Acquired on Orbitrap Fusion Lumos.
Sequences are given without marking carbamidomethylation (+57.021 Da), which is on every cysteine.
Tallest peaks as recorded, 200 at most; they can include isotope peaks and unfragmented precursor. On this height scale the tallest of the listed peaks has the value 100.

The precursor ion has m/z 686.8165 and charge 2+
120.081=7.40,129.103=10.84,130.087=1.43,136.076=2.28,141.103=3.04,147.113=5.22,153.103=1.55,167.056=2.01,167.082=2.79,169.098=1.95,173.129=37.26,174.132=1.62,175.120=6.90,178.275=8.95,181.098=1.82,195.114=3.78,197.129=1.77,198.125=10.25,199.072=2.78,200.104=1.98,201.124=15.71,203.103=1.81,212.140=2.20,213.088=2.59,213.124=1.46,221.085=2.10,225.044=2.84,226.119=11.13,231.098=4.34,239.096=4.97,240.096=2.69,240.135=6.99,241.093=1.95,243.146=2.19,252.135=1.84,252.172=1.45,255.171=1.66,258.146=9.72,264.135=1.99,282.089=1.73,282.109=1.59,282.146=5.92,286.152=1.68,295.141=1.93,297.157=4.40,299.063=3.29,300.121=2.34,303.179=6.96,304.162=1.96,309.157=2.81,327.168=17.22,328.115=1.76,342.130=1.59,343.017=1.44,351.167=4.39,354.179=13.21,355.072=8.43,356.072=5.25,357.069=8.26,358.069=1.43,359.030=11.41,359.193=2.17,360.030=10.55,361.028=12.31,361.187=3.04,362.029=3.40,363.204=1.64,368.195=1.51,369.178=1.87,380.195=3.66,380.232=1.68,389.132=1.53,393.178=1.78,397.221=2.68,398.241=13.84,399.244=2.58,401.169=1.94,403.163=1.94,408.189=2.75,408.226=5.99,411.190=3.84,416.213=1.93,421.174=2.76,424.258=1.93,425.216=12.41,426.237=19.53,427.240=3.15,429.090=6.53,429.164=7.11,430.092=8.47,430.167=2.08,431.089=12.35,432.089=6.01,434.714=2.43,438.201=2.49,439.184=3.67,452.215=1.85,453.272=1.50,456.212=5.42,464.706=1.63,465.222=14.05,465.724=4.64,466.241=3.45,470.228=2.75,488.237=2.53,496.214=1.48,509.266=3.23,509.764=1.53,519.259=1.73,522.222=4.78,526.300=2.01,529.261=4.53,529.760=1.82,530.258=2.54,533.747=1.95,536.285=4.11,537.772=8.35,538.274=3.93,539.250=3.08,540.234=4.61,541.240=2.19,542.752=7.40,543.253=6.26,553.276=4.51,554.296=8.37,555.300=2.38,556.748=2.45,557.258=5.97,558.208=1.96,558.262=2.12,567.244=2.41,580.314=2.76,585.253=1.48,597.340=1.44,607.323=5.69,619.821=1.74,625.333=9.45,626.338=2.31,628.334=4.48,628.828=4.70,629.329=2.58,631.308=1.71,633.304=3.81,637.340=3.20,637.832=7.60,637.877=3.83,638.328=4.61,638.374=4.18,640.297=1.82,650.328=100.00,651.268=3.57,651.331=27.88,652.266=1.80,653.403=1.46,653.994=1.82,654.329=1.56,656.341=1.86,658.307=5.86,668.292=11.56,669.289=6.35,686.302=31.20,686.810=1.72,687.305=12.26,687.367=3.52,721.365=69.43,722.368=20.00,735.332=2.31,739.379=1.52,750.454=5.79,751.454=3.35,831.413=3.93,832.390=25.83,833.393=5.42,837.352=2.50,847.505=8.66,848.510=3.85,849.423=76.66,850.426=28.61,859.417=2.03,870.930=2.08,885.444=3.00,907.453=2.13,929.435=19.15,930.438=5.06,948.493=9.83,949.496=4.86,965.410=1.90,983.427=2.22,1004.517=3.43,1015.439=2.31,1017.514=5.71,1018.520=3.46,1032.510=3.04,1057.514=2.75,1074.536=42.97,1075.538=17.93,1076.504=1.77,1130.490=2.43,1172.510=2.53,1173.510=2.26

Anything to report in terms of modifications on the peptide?
Yes, record phosphorylation on S4.

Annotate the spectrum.
136.076,immonium Y
141.103,internal-AP-CO
169.098,internal-AP
173.129,a2
174.132,a2+i
175.120,y1
200.104,internal-QA
201.124,b2
240.135,b3-H2O
258.146,b3
286.152,y3-NH3
297.157,internal-QAP
303.179,y3
327.168,b4-H3PO4
361.187,y7^2
416.213,y8-H2O^2
425.216,y8^2
426.237,b5-H3PO4
427.240,b5-H3PO4+i
466.241,y4
509.266,y10-H3PO4^2
509.764,y10-H3PO4^2+i
537.772,y11-H3PO4^2
538.274,y11-H3PO4^2+i
553.276,y5
554.296,b6-H3PO4
555.300,b6-H3PO4+i
625.333,b7-H3PO4
626.338,b7-H3PO4+i
633.304,y6-NH3
637.832,precursor-H3PO4^2
638.328,precursor-H3PO4^2+i
650.328,y6
651.331,y6+i
686.810,precursor^2
721.365,y7
722.368,y7+i
831.413,y8-H2O
832.390,y8-NH3
833.393,y8-NH3+i
849.423,y8
850.426,y8+i
948.493,y9
949.496,y9+i
1017.514,y10-H3PO4
1018.520,y10-H3PO4+i
1074.536,y11-H3PO4
1075.538,y11-H3PO4+i
1172.510,y11
1173.510,y11+i

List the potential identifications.
SLGS[Phospho]VQAPSYGAR - 0.99

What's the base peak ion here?
The annotation at m/z 650.328 is y6, which stands for the last 6 residues (PSYGAR), charge 1+.

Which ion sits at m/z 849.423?
It is y8 at m/z 849.423: the last 8 residues (QAPSYGAR), charge 1+.